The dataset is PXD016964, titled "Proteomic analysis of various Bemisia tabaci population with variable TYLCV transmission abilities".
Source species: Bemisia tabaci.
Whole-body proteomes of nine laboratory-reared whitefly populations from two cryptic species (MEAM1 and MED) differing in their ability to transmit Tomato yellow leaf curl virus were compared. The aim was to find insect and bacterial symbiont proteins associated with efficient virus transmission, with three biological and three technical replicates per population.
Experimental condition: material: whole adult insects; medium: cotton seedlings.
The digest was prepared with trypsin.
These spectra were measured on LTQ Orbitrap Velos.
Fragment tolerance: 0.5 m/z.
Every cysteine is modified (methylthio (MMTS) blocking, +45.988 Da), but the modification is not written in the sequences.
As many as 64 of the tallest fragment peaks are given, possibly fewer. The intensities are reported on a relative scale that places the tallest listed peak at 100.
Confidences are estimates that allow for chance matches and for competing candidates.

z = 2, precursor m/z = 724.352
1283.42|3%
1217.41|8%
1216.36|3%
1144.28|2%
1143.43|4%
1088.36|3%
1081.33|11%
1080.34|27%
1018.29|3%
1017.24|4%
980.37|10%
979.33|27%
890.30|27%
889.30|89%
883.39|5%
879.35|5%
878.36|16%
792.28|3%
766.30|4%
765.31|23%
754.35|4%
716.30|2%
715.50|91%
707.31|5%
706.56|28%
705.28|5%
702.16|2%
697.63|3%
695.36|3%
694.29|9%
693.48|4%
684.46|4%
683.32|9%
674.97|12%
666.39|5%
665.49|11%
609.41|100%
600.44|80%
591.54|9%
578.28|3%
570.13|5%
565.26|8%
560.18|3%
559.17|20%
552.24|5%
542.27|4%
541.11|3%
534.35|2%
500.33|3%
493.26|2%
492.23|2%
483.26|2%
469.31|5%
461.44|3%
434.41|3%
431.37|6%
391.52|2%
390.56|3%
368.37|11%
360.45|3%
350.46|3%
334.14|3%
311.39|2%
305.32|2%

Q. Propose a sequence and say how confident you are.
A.
* VMHTTLAEMESAK (confidence 0.99)

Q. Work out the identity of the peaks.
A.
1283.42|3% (none)
1217.41|8% (y(11))
1216.36|3% (none)
1144.28|2% (b(10) isotope)
1143.43|4% (b(10))
1088.36|3% (none)
1081.33|11% (y(10) isotope)
1080.34|27% (y(10))
1018.29|3% (none)
1017.24|4% (none)
980.37|10% (y(9) isotope)
979.33|27% (y(9))
890.30|27% (none)
889.30|89% (none)
883.39|5% (b(8))
879.35|5% (y(8) isotope)
878.36|16% (y(8))
792.28|3% (none)
766.30|4% (y(7) isotope)
765.31|23% (y(7))
754.35|4% (b(7))
716.30|2% (none)
715.50|91% (precursor-H2O++)
707.31|5% (none)
706.56|28% (none)
705.28|5% (none)
702.16|2% (none)
697.63|3% (none)
695.36|3% (y(6) isotope)
694.29|9% (y(6))
693.48|4% (none)
684.46|4% (b(6) isotope)
683.32|9% (b(6))
674.97|12% (y(12)++)
666.39|5% (none)
665.49|11% (none)
609.41|100% (y(11)++)
600.44|80% (y(11)-H2O++)
591.54|9% (none)
578.28|3% (none)
570.13|5% (b(5))
565.26|8% (y(5))
560.18|3% (none)
559.17|20% (none)
552.24|5% (b(5)-H2O)
542.27|4% (a(5))
541.11|3% (none)
534.35|2% (none)
500.33|3% (none)
493.26|2% (none)
492.23|2% (none)
483.26|2% (none)
469.31|5% (b(4))
461.44|3% (none)
434.41|3% (none)
431.37|6% (none)
391.52|2% (none)
390.56|3% (none)
368.37|11% (none)
360.45|3% (none)
350.46|3% (none)
334.14|3% (none)
311.39|2% (none)
305.32|2% (none)

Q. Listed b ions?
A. b4, b5, b6, b7, b8 and b10.

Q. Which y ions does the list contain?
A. y5, y6, y7, y8, y9, y10, y11 and y12.